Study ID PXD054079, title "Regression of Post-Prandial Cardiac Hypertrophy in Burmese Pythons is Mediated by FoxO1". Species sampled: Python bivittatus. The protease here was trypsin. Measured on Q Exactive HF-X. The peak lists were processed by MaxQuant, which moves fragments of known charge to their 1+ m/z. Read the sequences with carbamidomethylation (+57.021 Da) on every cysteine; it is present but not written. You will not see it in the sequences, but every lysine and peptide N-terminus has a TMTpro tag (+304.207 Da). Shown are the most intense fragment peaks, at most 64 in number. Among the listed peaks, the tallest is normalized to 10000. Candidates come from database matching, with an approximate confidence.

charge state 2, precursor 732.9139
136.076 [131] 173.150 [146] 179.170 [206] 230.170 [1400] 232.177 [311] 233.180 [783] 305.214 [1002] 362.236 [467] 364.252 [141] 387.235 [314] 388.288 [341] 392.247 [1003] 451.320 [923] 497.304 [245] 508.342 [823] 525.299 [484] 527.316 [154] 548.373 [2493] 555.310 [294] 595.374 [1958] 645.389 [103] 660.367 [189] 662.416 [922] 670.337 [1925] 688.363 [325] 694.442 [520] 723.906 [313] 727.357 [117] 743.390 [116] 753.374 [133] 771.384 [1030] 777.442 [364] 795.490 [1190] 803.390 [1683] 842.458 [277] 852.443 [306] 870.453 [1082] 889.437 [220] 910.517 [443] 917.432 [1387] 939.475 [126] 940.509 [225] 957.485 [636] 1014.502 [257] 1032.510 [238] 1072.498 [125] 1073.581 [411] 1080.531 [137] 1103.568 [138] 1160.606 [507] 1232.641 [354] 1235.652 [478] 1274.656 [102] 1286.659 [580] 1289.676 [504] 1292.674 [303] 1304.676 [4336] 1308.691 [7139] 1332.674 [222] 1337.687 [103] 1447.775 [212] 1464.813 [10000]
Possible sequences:
- SYDTVSGK (confidence 99%)
PTMs: only the fixed ones
Explained intensity: 47%
Bond coverage: 7 of 7
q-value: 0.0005
Matched peaks:
136.076	imm Y
305.214	cleaved tag
364.252	a1
392.247	b1
451.320	y1
508.342	y2
527.316	a2
555.310	b2
595.374	y3
670.337	b3
694.442	y4
723.906	precursor-H2O++
743.390	a4
753.374	b4-H2O
771.384	b4
795.490	y5
842.458	a5
852.443	b5-H2O
870.453	b5
910.517	y6
939.475	b6-H2O
957.485	b6
1014.502	b7
1073.581	y7
1464.813	precursor